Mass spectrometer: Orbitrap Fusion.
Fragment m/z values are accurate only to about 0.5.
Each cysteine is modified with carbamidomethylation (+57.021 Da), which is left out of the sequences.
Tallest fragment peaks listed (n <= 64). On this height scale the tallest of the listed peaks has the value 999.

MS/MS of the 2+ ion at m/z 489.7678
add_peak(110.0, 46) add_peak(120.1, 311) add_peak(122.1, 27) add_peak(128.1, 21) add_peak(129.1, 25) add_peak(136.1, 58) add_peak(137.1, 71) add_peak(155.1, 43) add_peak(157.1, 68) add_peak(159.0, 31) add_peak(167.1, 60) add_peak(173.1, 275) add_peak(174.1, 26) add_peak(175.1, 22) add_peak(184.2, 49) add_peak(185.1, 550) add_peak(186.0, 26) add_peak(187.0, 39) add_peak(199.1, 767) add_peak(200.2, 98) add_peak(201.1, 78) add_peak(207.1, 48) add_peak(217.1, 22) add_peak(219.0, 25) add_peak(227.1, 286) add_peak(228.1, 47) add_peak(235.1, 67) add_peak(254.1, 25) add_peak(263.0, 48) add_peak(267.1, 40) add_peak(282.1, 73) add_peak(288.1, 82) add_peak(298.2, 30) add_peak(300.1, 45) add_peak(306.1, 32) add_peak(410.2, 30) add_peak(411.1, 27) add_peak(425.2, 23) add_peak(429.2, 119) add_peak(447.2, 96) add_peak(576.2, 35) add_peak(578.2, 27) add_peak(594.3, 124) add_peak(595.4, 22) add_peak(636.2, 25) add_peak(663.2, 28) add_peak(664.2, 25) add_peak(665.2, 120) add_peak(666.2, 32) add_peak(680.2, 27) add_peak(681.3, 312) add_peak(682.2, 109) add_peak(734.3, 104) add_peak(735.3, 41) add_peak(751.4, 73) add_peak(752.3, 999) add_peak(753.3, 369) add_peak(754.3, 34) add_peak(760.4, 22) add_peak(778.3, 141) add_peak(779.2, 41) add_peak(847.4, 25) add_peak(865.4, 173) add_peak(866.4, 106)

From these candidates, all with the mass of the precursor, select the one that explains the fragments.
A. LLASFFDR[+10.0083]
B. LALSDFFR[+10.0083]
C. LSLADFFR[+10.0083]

Choose A, LLASFFDR[+10.0083].

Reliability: very high, 99%
Matched peaks:
Imm-F: 120.1
y1-18: 167.1
y1: 185.1
a2: 199.1
b2: 227.1
y2-18: 282.1
b3: 298.2
y2: 300.1
y3-18: 429.2
y3: 447.2
y4-18: 576.2
y4: 594.3
y4 isotope: 595.4
y5-18: 663.2
y5: 681.3
y5 isotope: 682.2
y6-18: 734.3
y6: 752.3
y6 isotope: 753.3
y7-18: 847.4
y7: 865.4
y7 isotope: 866.4